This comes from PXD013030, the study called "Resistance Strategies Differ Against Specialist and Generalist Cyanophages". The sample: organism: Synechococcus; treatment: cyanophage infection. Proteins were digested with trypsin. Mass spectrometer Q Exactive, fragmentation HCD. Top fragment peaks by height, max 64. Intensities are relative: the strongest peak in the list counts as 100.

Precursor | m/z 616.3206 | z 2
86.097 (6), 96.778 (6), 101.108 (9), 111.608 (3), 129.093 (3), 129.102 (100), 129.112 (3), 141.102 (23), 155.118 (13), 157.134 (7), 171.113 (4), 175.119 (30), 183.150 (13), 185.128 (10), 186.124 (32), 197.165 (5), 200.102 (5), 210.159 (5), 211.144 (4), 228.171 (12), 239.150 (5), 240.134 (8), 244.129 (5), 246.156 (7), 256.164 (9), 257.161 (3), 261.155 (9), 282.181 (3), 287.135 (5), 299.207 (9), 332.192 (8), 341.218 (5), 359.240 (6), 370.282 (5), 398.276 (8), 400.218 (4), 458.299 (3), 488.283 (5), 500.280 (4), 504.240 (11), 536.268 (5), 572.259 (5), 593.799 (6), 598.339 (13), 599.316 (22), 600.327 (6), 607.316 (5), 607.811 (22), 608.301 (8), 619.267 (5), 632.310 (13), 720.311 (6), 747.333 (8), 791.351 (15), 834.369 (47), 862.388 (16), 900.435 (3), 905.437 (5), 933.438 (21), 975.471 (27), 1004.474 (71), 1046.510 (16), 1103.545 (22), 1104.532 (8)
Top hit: [Carbamidomethyl]-KALAATDGDANK
Match confidence: more likely than not
Competing matches: K[Carbamidomethyl]ALAATDGDANK (less likely)
Same sequence; the site is what is uncertain.
Measured neutral mass: 1230.627 Da
Interpreted peaks for the leading candidate:
y2	261.155
y3	332.192
y5	504.240
y6	619.267
y7	720.311
y8	791.351
y9	862.388
y10	975.471
y11	1046.510
b1	186.124
b2	257.161
b9	900.435
y1-H2O	129.102
y2-NH3	244.129
b2-H2O	239.150
b2-NH3	240.134
precursor-H2O++	607.316
int ALA	256.164
imm(L/I)	86.097
imm(K)	101.108